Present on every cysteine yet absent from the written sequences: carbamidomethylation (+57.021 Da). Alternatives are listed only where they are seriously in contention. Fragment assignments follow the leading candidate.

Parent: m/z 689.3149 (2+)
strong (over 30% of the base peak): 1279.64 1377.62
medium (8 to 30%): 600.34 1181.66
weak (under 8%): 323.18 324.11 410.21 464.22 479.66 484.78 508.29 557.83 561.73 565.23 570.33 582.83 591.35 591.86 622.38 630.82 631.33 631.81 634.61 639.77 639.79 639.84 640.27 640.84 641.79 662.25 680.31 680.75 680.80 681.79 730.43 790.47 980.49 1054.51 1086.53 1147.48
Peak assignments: 323.18 b3-H3PO4, 324.11 b2, 508.29 y4-NH3, 622.38 y5, 680.31 precursor-H2O^2, 680.80 precursor-NH3^2, 790.47 y7, 1054.51 y9, 1377.62 precursor
Best hit: RS[+79.9663]PS[+79.9663]PAPPPRR [90%]
Modified residues: phosphorylation on S2 and phosphorylation on S4
Mass error: +2.7 ppm
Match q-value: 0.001
Protein match: Serine/arginine repetitive matrix protein 1 (SRRM1, Q8IYB3)
Protein positions: 559-569
Taxon: Homo sapiens

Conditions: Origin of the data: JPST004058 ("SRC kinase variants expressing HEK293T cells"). Origin (species): Homo sapiens. Recorded for this sample: strain: HEK293T; material: cell lysate; extract: TiO2 phosphopeptide enrichment. For digestion, trypsin was used.